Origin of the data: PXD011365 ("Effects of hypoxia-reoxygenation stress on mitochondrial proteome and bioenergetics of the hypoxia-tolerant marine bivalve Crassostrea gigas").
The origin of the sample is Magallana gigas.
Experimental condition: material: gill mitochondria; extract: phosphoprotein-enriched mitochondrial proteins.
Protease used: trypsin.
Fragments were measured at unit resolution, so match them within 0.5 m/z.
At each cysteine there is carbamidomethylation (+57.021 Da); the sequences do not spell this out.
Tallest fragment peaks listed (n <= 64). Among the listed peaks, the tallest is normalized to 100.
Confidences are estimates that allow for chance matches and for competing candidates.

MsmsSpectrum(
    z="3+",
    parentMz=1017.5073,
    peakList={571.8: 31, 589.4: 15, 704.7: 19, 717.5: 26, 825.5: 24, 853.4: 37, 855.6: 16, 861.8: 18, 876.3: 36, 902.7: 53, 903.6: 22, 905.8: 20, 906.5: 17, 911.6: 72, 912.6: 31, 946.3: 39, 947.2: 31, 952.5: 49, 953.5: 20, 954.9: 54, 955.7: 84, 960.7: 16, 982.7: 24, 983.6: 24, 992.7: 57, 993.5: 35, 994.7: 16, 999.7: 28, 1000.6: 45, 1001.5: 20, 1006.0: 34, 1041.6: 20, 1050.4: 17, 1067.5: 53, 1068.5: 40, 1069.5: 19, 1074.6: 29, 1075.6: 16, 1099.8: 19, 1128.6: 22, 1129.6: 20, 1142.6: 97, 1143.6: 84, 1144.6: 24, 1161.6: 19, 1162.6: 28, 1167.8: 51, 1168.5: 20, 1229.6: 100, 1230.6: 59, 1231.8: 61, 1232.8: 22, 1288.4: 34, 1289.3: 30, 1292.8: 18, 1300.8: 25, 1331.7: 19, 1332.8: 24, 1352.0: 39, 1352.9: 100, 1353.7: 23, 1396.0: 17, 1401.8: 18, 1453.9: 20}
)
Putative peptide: RYASDFIVDPWGLETASPNDVQLQSNK
Probability: 0.90
Modified residues: none; Monoisotopic mass: 3049.4781 Da; Precursor mass error: +7.2 ppm; Matched intensity: 51%; Bonds covered: 12 of 26; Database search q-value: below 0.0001; Order not fixed by the main ion series: R1-I7, P10-E14, P18-V21, N26-K27
Marked peaks: {"y10^2": 571.8, "y5": 589.4, "y6": 717.5, "b14^2": 825.5, "b7": 853.4, "b15^2": 876.3, "b16^2": 911.6, "b8": 952.5, "b8 isotope": 953.5, "b17^2": 954.9, "y18^2": 992.7, "b9": 1067.5, "b9 isotope": 1068.5, "y20^2": 1099.8, "y10": 1142.6, "y10 isotope": 1143.6, "b21^2": 1167.8, "y11": 1229.6, "y11 isotope": 1230.6, "b22^2": 1231.8, "b23^2": 1288.4, "y12": 1300.8, "b24^2": 1352.0, "b25^2": 1396.0, "y13": 1401.8}